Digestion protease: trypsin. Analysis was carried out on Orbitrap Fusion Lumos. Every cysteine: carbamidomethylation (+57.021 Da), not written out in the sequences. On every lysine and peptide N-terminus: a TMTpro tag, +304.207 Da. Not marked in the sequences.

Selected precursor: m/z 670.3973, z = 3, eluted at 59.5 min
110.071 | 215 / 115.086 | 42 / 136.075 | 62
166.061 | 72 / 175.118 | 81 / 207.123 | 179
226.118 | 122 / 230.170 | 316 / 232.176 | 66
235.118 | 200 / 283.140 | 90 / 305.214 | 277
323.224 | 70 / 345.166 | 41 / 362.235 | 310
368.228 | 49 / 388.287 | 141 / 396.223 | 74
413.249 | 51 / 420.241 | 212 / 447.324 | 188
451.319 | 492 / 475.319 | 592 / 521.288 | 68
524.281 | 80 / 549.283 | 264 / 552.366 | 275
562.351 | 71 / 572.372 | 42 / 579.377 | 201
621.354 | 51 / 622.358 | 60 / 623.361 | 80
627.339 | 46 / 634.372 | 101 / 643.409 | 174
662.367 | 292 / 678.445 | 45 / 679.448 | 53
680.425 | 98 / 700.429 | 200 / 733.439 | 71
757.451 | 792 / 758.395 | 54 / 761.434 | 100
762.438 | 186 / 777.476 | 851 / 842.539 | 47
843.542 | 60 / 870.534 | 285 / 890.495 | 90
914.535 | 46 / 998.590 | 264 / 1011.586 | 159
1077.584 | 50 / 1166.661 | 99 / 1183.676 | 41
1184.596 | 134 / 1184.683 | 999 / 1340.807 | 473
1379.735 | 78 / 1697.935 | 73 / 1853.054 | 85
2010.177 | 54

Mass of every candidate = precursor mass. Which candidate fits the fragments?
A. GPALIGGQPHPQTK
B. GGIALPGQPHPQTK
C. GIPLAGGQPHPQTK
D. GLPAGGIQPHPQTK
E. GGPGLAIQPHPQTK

D, GLPAGGIQPHPQTK.

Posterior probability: 99%
Peak annotations:
451.319	y1+
552.366	y2+
680.425	y3+
777.476	y4+
914.535	y5+
1011.586	y6+
362.235	b1+
475.319	b2+
572.372	b3+
643.409	b4+
700.429	b5+
757.451	b6+
870.534	b7+
998.590	b8+
447.324	a2+
842.539	a7+
207.123	int(PH-CO)
226.118	int(QP)
235.118	int(PH)
283.140	int(PAGG)
396.223	int(GIQP)
524.281	int(PAGGIQ)
110.071	Imm-H
305.214	whole tag